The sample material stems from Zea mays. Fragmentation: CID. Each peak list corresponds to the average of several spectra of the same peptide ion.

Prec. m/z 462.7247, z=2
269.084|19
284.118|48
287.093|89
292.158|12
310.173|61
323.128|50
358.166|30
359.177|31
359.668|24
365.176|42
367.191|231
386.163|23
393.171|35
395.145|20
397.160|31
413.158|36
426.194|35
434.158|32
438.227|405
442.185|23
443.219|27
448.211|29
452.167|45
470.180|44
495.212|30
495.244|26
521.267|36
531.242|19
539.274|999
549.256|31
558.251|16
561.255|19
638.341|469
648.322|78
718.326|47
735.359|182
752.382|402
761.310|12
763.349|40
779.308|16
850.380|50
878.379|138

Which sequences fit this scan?
  GDNVTAGYK - confident

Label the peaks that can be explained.
269.08 = b3-H2O, 287.09 = b3, 292.16 = y2-H2O, 310.17 = y2, 358.17 = a4, 367.19 = y3, 386.16 = b4, 393.17 = int TAGY, 438.23 = y4, 470.18 = b5-NH3, 521.27 = y5-H2O, 539.27 = y5, 558.25 = b6, 638.34 = y6, 735.36 = y7-NH3, 752.38 = y7, 761.31 = b8-NH3, 850.38 = y8-NH3

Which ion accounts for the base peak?
That's y5 at m/z 539.274, in other words the last 5 residues (TAGYK), charge 1+.

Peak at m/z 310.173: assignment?
Peak m/z 310.173 -> y2: the last 2 residues (YK), charge 1+.

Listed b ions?
b3, b4 and b6.